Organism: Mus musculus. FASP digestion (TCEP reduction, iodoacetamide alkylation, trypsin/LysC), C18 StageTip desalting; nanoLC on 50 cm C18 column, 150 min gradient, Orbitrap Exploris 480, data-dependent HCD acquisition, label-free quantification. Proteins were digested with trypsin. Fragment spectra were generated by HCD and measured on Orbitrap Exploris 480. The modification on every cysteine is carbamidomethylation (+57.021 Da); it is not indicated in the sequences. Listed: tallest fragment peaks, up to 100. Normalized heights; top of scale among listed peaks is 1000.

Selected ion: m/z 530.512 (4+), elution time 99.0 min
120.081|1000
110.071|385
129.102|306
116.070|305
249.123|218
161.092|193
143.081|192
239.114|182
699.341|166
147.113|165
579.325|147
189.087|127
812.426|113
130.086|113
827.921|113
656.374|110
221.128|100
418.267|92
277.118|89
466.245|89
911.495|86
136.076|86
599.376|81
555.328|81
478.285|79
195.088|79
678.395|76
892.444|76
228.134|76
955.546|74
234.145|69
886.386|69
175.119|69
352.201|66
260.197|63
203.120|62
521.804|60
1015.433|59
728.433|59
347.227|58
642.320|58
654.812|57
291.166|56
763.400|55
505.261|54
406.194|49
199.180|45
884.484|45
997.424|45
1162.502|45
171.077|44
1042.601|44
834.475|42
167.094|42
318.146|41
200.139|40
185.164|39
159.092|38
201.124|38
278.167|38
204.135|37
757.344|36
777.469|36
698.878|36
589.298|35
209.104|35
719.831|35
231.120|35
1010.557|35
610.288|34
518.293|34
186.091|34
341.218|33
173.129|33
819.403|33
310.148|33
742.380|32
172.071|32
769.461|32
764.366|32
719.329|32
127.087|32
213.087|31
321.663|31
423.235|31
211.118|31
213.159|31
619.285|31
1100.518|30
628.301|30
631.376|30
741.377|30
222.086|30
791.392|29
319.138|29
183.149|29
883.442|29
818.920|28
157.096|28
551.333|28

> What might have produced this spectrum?
1. STFEEEGREVADITHALSK (99%)

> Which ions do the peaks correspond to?
mz,ion
147.113,y1 +K
234.145,y2 +S
347.227,y3 +L
418.267,y4 +A
555.328,y5 +H
278.167,y5++
656.374,y6 +T
769.461,y7 +I
884.484,y8 +D
352.201,y10+++ +VA
698.878,y13++ +GRE
763.400,y14++ +E
827.921,y15++ +E
892.444,y16++ +E
189.087,b2 +ST
129.102,y1-H2O
130.086,y1-NH3
201.124,y4-NH3++
818.920,y15-H2O++
819.403,y15-NH3++
883.442,y16-H2O++
171.077,b2-H2O
318.146,b3-H2O
161.092,a2
310.148,internal THA
423.235,internal ITHA
110.071,H immonium
120.081,F immonium